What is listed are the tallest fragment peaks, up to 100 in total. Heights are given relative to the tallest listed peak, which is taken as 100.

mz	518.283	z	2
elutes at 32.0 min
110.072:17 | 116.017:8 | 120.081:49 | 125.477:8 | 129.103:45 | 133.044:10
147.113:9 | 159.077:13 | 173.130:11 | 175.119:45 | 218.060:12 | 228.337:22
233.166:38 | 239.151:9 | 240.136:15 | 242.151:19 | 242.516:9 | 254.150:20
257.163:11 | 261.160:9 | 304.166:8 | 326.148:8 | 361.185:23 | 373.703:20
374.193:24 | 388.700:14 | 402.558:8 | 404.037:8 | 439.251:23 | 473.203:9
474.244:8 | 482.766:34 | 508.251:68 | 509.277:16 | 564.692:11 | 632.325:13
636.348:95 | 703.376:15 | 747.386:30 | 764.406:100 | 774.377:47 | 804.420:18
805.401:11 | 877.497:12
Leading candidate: ASIQKFGER
Probability: 75%
Competing matches: ASLQKFGER (25%)
Fragment assignments for the first candidate:
mz,ion
120.081,immonium F
159.077,b_2
175.119,y_1
242.151,internal IQ
254.150,b_3-H2O
257.163,internal QK
304.166,y_2
361.185,y_3
373.703,y_6-H2O++
374.193,y_6-NH3++
439.251,y_7++
482.766,y_8++
508.251,y_4
509.277,precursor-H2O++
636.348,y_5
747.386,y_6-NH3
764.406,y_6
877.497,y_7

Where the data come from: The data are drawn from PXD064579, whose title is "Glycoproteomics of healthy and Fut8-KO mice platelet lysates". Sample species: Mus musculus. Sample details: material: platelet lysate; extract: HILIC glycopeptide enrichment of tryptic peptides. The peptides come from proteins digested with trypsin. MS2 spectra: HCD, acquired on Orbitrap Exploris 480.